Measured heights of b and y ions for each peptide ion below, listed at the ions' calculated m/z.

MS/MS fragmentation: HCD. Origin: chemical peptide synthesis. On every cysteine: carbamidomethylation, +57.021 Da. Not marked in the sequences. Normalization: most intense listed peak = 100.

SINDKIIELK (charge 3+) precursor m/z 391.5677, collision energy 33
147.113 = 72 y1
201.123 = 24 b2
260.197 = 100 y2
315.166 = 3 b3
372.255 = 7 y6^2+
389.239 = 29 y3
429.768 = 12 y7^2+
430.193 = 5 b4
486.790 = 23 y8^2+
502.324 = 59 y4
543.332 = 4 y9^2+
558.288 = 3 b5
615.408 = 53 y5
671.372 = 5 b6
743.503 = 24 y6
858.529 = 17 y7
972.572 = 5 y8

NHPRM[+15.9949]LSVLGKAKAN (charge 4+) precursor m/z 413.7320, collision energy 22
133.061 = 6 y1
252.109 = 25 b2
266.166 = 3 y5^2+
294.677 = 4 y6^2+
351.219 = 4 y7^2+
403.230 = 11 y4
426.711 = 6 b7^2+
467.606 = 100 y13^3+
476.245 = 14 b8^2+
507.289 = 4 b14^3+
513.293 = 15 y14^3+
531.325 = 1 y5
532.787 = 3 b9^2+
561.298 = 4 b10^2+
588.346 = 8 y6

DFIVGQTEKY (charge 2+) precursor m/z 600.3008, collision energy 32
182.081 = 41 y1
263.103 = 100 b2
310.176 = 30 y2
376.187 = 34 b3
439.219 = 8 y3
540.266 = 15 y4
668.325 = 6 y5
725.346 = 72 y6
824.415 = 77 y7
937.499 = 31 y8
1018.520 = 14 b9

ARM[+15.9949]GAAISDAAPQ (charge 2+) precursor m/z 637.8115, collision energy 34
147.076 = 8 y1
244.129 = 100 y2
315.166 = 4 y3
344.184 = 3 b7^2+
445.213 = 8 b9^2+
480.732 = 3 b10^2+
503.239 = 1 b5
574.277 = 5 b6
687.361 = 5 b7
889.420 = 10 b9
960.457 = 8 b10
1031.494 = 36 b11

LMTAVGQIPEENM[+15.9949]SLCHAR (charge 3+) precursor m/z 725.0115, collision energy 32
175.119 = 7 y1
245.132 = 21 b2
246.156 = 6 y2
346.180 = 10 b3
372.185 = 1 y6^2+
383.215 = 8 y3
417.217 = 5 b4
502.724 = 2 y8^2+
516.285 = 2 b5
543.246 = 11 y4
567.245 = 4 y9^2+
631.766 = 2 y10^2+
656.330 = 5 y5
680.293 = 100 y11^2+
701.365 = 2 b7
736.835 = 15 y12^2+
743.362 = 13 y6
829.375 = 10 y14^2+
878.909 = 6 y15^2+
890.397 = 4 y7
964.951 = 3 y17^2+
1004.440 = 8 y8
1030.472 = 2 y18^2+
1133.483 = 7 y9
1262.525 = 5 y10
1359.578 = 59 y11
1472.662 = 3 y12

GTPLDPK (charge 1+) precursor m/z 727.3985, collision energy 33
147.113 = 6 y1
244.166 = 100 y2
256.129 = 2 b3
359.193 = 7 y3
369.213 = 2 b4
484.240 = 3 b5
569.329 = 25 y5

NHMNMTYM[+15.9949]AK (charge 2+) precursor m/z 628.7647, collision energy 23
252.109 = 100 b2
383.150 = 36 b3
571.743 = 55 y9^2+
628.233 = 36 b5
760.337 = 9 y6
874.380 = 55 y7
1005.420 = 100 y8

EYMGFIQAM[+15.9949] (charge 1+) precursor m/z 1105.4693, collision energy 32
166.053 = 75 y1
237.090 = 100 y2
293.113 = 25 b2
365.149 = 35 y3
478.233 = 21 y4
481.175 = 22 b4
628.244 = 52 b5

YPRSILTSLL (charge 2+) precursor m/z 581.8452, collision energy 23
132.102 = 21 y1
245.186 = 31 y2
332.218 = 9 y3
416.240 = 5 b7^2+
417.224 = 2 b3
433.266 = 6 y4
459.756 = 36 b8^2+
500.314 = 4 y9^2+
516.298 = 48 b9^2+
546.350 = 3 y5
617.341 = 6 b5
730.425 = 24 b6
831.472 = 29 b7
918.504 = 100 b8
1031.588 = 43 b9